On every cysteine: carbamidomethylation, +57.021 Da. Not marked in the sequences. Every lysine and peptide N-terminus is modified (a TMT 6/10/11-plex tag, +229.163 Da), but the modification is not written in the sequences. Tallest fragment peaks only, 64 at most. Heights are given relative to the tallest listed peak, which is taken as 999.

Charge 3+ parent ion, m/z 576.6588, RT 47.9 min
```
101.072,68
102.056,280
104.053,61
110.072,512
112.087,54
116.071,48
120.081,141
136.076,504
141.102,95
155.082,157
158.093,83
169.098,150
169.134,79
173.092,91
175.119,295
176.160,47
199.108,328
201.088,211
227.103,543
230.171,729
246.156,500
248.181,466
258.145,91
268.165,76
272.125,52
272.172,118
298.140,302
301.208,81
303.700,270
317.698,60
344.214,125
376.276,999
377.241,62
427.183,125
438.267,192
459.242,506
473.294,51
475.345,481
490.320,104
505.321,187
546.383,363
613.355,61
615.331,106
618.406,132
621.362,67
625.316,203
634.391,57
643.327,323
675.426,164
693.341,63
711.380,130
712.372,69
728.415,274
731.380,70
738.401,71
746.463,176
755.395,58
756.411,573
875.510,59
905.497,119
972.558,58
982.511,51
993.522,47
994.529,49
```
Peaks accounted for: 376.276 y1 | 475.345 y2 | 546.383 y3 | 675.426 y4 | 746.463 y5 | 875.510 y6 | 972.558 y7 | 344.214 b1 | 459.242 b2 | 643.327 b4 | 756.411 b5 | 982.511 b7 | 625.316 b4-H2O | 738.401 b5-H2O | 615.331 a4 | 728.415 a5 | 272.125 internal AEA | 298.140 internal PEA | 427.183 internal PEAE | 102.056 imm(E) | 230.171 cleaved tag
Rank 1: NDPSLPEAEAVK, secure, 99%
PTMs: only the fixed ones; Molecular formula: C70[13C]8H128N16[15N]2O25; Calculated mass: 1726.9507 Da; Error: +2.2 ppm; Bonds covered: 10 of 11; Neutral mass: 1726.955 Da

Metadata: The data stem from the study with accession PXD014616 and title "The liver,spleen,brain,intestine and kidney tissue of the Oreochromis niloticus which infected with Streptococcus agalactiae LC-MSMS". The sample was taken from Oreochromis niloticus niloticus. Sample conditions: fraction: 5. The protease here was trypsin. Instrument: Q Exactive, HCD.